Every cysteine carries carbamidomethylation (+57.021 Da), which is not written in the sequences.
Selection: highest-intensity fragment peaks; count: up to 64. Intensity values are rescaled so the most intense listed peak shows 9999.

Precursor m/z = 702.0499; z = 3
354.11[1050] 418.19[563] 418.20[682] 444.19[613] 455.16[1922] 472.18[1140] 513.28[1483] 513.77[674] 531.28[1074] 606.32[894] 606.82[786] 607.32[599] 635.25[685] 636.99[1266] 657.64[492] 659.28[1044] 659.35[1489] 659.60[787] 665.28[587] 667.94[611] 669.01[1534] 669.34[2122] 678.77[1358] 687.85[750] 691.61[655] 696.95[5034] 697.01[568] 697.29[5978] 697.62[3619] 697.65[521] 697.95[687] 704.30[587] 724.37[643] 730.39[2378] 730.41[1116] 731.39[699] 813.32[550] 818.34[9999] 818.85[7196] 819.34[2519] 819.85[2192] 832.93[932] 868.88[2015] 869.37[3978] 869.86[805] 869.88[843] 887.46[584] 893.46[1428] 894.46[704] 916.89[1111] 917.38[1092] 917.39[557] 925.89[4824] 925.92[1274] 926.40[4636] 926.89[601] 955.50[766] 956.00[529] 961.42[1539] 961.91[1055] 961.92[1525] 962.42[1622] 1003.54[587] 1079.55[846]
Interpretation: VPKDIKTSGVWYAQISPSK
Posterior probability: 99%
PTMs: none
Mass error: -4.1 ppm
Matched intensity: 25%
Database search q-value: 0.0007
Source protein: Oxygen-evolving enhancer protein 1, chloroplastic (PSBO, P46483)
Neutral mass: 2103.128 Da
Stretches of unproven order: K3-D4, I5-S8, P17-K19
Peak labels: y4 at 418.20, b10(2+) or y5-H2O at 513.28, y5 at 531.28, b11(2+) at 606.32, y17(3+) at 636.99, y6 at 659.35, y18(3+) at 669.34, b12(2+) at 687.85, y7 at 730.39, y15(2+) at 832.93, b8 at 869.37, b16(2+) at 887.46, y8 at 893.46, y8 iso1 at 894.46, b9 at 926.40, y9 at 1079.55

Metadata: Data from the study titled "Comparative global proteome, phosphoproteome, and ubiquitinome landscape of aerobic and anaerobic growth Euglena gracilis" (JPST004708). Source organism: Euglena gracilis. The sample: strain: NIES-48; material: cells; treatment: aerobic; medium: nitrogen-free modified Cramer-Myers medium pH 3.5; extract: K-epsilon-GG ubiquitin remnant peptide enrichment; method: timsTOF HT, 60 min gradient, DDA. Digestion was done with trypsin. Fragment m/z values are accurate only to about 0.5.